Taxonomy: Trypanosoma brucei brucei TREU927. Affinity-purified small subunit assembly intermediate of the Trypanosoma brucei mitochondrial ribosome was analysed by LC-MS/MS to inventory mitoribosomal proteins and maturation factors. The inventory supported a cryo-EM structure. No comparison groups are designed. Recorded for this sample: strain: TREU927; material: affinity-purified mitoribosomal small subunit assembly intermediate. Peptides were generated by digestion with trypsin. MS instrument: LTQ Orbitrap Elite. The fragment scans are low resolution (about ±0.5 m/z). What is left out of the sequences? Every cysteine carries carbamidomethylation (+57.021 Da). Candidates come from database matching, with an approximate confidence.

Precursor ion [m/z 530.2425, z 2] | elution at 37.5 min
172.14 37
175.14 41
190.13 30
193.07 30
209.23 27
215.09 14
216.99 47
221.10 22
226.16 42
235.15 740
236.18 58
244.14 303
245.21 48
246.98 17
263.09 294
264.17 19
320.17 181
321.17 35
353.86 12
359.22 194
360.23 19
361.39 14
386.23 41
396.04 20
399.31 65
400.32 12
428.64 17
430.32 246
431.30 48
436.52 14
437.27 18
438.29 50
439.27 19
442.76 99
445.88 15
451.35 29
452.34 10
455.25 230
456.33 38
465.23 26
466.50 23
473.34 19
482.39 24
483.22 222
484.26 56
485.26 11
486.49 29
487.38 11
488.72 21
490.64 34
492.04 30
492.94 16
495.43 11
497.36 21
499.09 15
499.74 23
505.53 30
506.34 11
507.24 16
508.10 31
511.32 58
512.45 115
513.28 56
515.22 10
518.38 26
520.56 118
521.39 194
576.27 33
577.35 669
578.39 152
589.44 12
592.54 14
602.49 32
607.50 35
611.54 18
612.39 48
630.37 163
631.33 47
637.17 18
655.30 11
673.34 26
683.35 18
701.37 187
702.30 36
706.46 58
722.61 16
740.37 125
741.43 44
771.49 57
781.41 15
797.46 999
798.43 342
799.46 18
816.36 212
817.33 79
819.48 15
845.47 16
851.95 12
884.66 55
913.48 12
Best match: DFGYFADPK
Probability: 0.99
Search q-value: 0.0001 | Protein's organism: Trypanosoma brucei | Stretches of unproven order: D1-F2, P8-K9
Interpreted peaks:
226.16 y2-18
235.15 a2
244.14 y2
263.09 b2
320.17 b3
359.22 y3
360.23 y3 M+1
430.32 y4
431.30 y4 M+1
455.25 a4
465.23 b4-18
483.22 b4
484.26 b4 M+1
521.39 prec-18^2
577.35 y5
578.39 y5 M+1
630.37 b5
631.33 b5 M+1
673.34 a6
701.37 b6
702.30 b6 M+1
740.37 y6
741.43 y6 M+1
797.46 y7
798.43 y7 M+1
816.36 b7
817.33 b7 M+1